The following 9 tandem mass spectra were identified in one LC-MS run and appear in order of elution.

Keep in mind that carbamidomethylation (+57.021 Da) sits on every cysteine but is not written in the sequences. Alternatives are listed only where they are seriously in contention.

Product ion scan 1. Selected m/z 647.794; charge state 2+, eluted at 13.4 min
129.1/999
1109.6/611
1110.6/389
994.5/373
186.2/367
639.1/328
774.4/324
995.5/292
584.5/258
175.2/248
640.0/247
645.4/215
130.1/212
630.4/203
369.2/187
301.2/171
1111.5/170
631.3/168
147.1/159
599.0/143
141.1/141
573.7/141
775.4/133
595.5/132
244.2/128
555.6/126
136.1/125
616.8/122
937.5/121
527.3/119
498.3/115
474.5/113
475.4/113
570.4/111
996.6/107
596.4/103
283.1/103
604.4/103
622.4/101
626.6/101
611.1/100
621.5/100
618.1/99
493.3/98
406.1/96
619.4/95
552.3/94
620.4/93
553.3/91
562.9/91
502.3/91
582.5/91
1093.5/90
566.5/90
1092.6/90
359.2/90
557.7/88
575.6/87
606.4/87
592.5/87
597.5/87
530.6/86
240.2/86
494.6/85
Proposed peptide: GKDGYEFEGHR [confident]
Modifications: none | Protein: RRM domain-containing protein (A0A913X1Y6) | Taxon: Exaiptasia diaphana
Fragment matches:
136.1: immonium Y
175.2: y1
186.2: b2
283.1: b3-H2O
301.2: b3
369.2: y3
493.3: a5
498.3: y4
619.4: y10²⁺
639.1: p-H2O²⁺
645.4: y5
774.4: y6
775.4: y6 iso1
937.5: y7
994.5: y8
995.5: y8 iso1
1109.6: y9
1110.6: y9 iso1

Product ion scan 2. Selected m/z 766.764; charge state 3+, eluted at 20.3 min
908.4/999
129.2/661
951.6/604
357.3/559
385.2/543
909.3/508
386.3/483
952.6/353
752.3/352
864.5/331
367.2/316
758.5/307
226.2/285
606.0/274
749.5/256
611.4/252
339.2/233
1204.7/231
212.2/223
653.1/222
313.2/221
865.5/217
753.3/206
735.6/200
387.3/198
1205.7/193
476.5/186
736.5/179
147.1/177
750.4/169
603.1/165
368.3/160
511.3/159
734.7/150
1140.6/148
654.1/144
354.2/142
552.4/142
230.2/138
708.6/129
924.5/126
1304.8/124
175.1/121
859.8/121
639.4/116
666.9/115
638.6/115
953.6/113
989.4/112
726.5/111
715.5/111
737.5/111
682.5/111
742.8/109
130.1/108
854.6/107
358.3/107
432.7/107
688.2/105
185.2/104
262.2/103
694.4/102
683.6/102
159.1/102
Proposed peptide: [Gln->pyro-Glu]-QSSVVPSKPTPGAKPTAAPKPAAK [confident]
Modifications: cyclisation to pyroglutamate on the N-terminus | Protein: Adenylyl cyclase-associated protein (A0A913XY35) | Taxon: Exaiptasia diaphana
Fragment matches:
129.2: y1-H2O
147.1: y1
367.2: b4-H2O
385.2: b4
386.3: y4
606.0: y19³⁺
611.4: y6
653.1: y14²⁺
682.5: y7
694.4: y15-H2O²⁺ or b22³⁺
752.3: y16²⁺
854.6: y9
859.8: y18²⁺
908.4: y19²⁺
951.6: y10
952.6: y10 iso1
1304.8: y14

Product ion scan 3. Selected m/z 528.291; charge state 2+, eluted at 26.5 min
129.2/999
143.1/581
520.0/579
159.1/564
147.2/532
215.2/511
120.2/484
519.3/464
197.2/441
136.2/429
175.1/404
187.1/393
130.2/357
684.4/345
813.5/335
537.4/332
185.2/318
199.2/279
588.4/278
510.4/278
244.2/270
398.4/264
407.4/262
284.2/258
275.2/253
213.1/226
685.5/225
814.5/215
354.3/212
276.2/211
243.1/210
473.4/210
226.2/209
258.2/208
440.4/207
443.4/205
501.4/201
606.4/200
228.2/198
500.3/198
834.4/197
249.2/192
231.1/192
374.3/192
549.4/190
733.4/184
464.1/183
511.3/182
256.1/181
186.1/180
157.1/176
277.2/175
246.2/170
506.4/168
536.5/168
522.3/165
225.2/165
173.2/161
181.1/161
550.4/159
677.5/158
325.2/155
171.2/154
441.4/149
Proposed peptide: ELEFYVKK [confident]
Modifications: none | Protein: 40S ribosomal protein S8 (A0A913YF48) | Taxon: Exaiptasia diaphana
Fragment matches:
120.2: immonium F
129.2: y1-H2O
136.2: immonium Y
147.2: y1
215.2: a2
225.2: b2-H2O
243.1: b2
258.2: y2-NH3
275.2: y2
354.3: b3-H2O
374.3: y3
407.4: y6²⁺
537.4: y4
684.4: y5
813.5: y6
814.5: y6 iso1

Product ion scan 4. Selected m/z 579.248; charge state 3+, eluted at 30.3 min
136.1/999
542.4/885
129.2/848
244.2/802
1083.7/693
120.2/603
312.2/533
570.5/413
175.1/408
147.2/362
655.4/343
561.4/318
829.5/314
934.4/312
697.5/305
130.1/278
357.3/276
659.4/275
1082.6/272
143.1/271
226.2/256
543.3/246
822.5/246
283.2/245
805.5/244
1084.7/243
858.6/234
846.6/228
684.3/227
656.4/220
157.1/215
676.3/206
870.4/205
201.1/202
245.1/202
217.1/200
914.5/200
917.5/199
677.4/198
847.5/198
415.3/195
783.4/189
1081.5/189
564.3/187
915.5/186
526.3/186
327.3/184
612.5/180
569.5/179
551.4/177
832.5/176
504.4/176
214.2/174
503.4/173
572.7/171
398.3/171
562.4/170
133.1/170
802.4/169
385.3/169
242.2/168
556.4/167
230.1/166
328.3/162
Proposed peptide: [Acetyl]-M[Oxidation]NRDTEEFIDDHR [confident]
Modifications: acetylation on the N-terminus and oxidation on M1 | Protein: Uncharacterized protein (A0A913X9N1) | Taxon: Exaiptasia diaphana
Fragment matches:
120.2: immonium F
175.1: y1
214.2: y3²⁺
312.2: y2
542.4: y4
543.3: y4 iso1
655.4: y5
676.3: b5
802.4: y6
805.5: b6
934.4: b7
1081.5: b8

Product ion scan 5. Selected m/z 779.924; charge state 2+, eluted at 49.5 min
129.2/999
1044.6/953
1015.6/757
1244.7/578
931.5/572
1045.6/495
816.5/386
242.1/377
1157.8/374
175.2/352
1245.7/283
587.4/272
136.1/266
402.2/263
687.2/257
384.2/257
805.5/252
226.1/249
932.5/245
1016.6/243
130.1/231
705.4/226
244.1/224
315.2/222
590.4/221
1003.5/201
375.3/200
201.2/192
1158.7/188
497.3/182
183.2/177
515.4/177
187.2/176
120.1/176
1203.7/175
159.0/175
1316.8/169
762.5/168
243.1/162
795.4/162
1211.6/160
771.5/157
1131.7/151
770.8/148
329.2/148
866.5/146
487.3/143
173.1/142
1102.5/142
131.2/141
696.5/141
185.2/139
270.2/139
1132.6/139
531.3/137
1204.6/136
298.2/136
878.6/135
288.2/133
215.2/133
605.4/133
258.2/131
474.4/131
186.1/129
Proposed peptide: ADKSILDNDLVSLR [confident]
Modifications: none | Protein: Uncharacterized protein (A0A913WWE5) | Taxon: Exaiptasia diaphana
Fragment matches:
159.0: a2
175.2: y1
187.2: b2
270.2: y2-H2O
288.2: y2
298.2: b3-NH3
315.2: b3
375.3: y3
384.2: b4-H2O
402.2: b4
474.4: y4
487.3: a5
497.3: b5-H2O
515.4: b5
587.4: y5
816.5: y7
931.5: y8
932.5: y8 iso1
1044.6: y9
1045.6: y9 iso1
1157.8: y10
1158.7: y10 iso1
1244.7: y11
1245.7: y11 iso1

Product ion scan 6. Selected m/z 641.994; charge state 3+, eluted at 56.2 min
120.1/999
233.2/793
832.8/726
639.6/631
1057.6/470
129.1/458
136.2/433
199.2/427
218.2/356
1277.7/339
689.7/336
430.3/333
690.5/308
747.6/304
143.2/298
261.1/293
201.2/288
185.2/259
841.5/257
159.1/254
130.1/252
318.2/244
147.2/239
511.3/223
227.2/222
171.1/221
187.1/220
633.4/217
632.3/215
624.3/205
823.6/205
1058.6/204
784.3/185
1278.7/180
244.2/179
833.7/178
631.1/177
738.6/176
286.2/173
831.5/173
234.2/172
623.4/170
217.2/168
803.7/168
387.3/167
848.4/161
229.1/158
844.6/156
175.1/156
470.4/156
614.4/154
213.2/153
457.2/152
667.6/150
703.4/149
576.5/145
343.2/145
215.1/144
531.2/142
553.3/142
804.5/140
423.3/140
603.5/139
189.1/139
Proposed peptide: LFGLDTPSFDKATTPDAK [confident]
Modifications: none | Protein: Cyclase (A0A913XEX0) | Taxon: Exaiptasia diaphana
Fragment matches:
120.1: immonium F
129.1: y1-H2O
147.2: y1
201.2: y2-NH3
218.2: y2
233.2: a2
261.1: b2
318.2: b3
430.3: y4
531.2: y5
632.3: y6
639.6: y12²⁺
689.7: y13²⁺
703.4: y7
738.6: y14-H2O²⁺
747.6: y14²⁺
823.6: y16-H2O²⁺
831.5: b8 or y8
832.8: y16²⁺
1277.7: y12
1278.7: y12 iso1

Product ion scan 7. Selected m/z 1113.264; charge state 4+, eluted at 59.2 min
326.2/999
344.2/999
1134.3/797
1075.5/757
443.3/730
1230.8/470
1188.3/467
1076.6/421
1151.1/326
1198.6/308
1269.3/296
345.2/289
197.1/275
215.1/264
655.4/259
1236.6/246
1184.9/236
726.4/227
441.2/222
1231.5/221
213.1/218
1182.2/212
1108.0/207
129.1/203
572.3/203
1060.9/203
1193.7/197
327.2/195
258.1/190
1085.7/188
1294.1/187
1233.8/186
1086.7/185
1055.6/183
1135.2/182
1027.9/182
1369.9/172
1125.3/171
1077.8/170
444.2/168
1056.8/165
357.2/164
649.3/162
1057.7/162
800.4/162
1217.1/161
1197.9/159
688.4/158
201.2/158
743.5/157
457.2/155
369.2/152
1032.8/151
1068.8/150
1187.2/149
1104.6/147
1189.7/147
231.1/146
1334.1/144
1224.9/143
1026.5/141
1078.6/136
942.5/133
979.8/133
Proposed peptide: [Acetyl]-ATEVETAQQEVQEVEAEAAKPDENHVEENKPAEESQSAEK [probable]
Modifications: acetylation on the N-terminus | Protein: Failed axon connections protein (A0A913XQ18) | Taxon: Exaiptasia diaphana
Fragment matches:
129.1: y1-H2O
197.1: b2-H2O
215.1: b2
258.1: y2-H2O
326.2: b3-H2O
344.2: b3
443.3: b4
444.2: b4 iso1
572.3: b5
649.3: y6
655.4: b6-H2O
726.4: b7-H2O
1075.5: y10
1076.6: y10 iso1
1085.7: y19²⁺
1108.0: y30³⁺
1134.3: y20²⁺
1151.1: y31³⁺
1182.2: b32³⁺
1193.7: y32³⁺
1233.8: y22²⁺
1236.6: y33³⁺
1269.3: y23²⁺

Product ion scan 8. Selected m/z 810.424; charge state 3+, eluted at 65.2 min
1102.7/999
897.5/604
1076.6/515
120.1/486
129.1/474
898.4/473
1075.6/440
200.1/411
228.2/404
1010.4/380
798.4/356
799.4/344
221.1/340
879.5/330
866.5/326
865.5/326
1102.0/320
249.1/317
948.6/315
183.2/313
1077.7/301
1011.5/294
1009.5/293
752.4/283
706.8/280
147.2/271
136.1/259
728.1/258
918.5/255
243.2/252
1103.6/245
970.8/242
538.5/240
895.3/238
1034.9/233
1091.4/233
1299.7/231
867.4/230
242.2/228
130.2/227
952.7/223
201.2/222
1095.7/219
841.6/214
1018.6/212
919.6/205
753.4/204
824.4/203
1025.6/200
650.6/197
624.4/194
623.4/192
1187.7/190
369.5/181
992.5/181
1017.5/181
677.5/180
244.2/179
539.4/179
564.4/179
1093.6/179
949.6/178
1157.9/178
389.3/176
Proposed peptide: TFLEKEVAVIGFFADKESEAAK [confident]
Modifications: none | Protein: Protein disulfide-isomerase (A0A913X8F3) | Taxon: Exaiptasia diaphana
Fragment matches:
120.1: immonium F
129.1: y1-H2O
147.2: y1
200.1: y2-H2O
221.1: a2
249.1: b2
650.6: y12²⁺
706.8: y13²⁺
841.6: y16²⁺
918.5: b8
948.6: y9
949.6: y9 iso1
1017.5: b9
1025.6: y19-H2O²⁺
1034.9: y19²⁺
1091.4: y20²⁺
1095.7: y10
1187.7: b11
1299.7: y12

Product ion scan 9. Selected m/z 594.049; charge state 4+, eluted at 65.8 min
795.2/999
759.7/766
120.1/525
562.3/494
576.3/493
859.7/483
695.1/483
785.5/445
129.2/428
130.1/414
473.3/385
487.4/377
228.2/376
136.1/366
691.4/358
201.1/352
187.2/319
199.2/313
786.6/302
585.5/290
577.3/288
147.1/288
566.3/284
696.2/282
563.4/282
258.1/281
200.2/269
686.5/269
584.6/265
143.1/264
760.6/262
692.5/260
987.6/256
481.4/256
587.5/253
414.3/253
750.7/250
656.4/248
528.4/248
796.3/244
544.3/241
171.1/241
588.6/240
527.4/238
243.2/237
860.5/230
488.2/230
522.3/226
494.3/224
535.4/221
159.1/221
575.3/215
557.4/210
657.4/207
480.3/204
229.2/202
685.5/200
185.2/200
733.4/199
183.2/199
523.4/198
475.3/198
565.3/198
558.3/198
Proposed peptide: VQGELEEAEERIEGLESSLQK [confident]
Modifications: none
Fragment matches:
129.2: y1-H2O
147.1: y1
228.2: b2
258.1: y2-NH3
414.3: b4
475.3: y4
527.4: b5
562.3: y5
656.4: b6
691.4: y6
695.1: y12²⁺
759.7: y13²⁺
785.5: b14²⁺
795.2: y14²⁺
859.7: y15²⁺

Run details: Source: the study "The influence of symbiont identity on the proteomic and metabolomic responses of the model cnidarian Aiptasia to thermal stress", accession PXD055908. Organism(s): Exaiptasia diaphana. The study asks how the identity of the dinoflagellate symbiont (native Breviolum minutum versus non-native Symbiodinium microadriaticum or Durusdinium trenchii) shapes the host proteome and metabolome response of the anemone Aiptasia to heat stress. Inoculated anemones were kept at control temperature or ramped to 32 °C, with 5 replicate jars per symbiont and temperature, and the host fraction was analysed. The sample: material: host tissue fraction (symbionts removed). Protease for the digest: trypsin. Tandem mass spectra were obtained on Orbitrap Fusion Lumos by means of HCD fragmentation. Fragments were measured at unit resolution, so match them within 0.5 m/z.